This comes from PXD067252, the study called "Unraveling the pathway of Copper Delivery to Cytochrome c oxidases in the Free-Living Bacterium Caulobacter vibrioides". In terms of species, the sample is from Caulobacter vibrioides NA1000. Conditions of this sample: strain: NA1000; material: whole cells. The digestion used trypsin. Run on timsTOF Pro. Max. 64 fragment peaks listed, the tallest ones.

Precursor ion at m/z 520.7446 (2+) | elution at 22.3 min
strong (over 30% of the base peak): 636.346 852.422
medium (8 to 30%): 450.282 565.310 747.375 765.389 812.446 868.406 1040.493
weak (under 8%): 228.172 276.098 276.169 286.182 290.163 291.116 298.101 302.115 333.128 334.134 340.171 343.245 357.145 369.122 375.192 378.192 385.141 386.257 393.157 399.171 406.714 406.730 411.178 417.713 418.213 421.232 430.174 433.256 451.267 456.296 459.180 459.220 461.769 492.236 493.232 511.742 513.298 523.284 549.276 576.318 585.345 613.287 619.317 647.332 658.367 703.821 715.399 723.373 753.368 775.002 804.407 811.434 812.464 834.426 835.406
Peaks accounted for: 852.422: y_7, 636.346: y_5, 565.310: y_4, 765.389: y_6, 450.282: y_3, 747.375: y_6-18, 276.098: b_3, 276.169: internal FK, 619.317: y_5-17, 433.256: y_3-17, 511.742: p-18(2+), 417.713: y_7-18(2+), 492.236: y_8(2+)
Rank 1: GMSEADFKR [very high, 99%]
Precursor error: -1.0 ppm; Bonds covered: 6 of 8; Source protein: Ubiquinol oxidase subunit 2 (qoxA, A0A0H3C994); Protein positions: 236-244; Stretches of unproven order: F7-R9